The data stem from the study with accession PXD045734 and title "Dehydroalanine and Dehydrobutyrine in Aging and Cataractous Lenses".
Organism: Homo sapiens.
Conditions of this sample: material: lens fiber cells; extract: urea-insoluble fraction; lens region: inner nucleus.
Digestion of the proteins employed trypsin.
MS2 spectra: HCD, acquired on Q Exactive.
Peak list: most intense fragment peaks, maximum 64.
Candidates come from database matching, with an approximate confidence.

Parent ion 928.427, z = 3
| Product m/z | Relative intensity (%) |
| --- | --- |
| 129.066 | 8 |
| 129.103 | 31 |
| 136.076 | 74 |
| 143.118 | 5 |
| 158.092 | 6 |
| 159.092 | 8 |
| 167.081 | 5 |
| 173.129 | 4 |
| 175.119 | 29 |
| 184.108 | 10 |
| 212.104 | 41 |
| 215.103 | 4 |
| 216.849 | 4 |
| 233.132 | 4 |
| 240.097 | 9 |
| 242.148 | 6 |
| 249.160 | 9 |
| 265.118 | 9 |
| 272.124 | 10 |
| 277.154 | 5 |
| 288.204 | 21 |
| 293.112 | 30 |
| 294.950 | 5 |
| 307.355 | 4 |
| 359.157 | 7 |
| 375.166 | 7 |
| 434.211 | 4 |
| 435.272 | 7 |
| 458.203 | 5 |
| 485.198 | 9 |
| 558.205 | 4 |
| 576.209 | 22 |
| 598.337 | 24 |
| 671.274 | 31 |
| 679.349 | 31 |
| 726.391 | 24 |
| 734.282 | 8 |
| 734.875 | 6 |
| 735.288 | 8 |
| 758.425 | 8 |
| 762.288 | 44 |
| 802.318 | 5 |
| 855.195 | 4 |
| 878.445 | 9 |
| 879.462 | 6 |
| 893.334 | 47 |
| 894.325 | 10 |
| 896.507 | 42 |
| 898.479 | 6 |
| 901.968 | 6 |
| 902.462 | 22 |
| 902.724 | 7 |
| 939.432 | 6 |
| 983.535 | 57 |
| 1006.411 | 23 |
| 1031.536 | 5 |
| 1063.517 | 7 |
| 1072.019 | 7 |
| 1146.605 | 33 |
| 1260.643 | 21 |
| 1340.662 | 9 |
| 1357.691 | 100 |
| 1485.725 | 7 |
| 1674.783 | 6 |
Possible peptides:
  (cam)-VDSGC(cam)WMLYEQPNYSGLQYFLR (prob. 70%)
  another sequence or form (prob. 30%)
Observed mass: 2782.259 Da
Fragment ions:
129.10	a1
136.08	imm. Y
158.09	y1-NH3
159.09	imm. W
175.12	y1
184.11	int(PN-CO)
212.10	int(PN)
242.15	int(LQ)
249.16	int(LY-CO)
265.12	int(YE-CO)
272.12	b2
277.15	int(LY)
288.20	y2
293.11	int(YE)
359.16	b3
375.17	int(PNY)
435.27	y3
558.21	b5-H2O
576.21	b5
598.34	y4
679.35	y11++
726.39	y5
762.29	b6
893.33	b7
896.51	y7
983.54	y8
1006.41	b8
1146.61	y9
1260.64	y10
1340.66	y11-NH3
1357.69	y11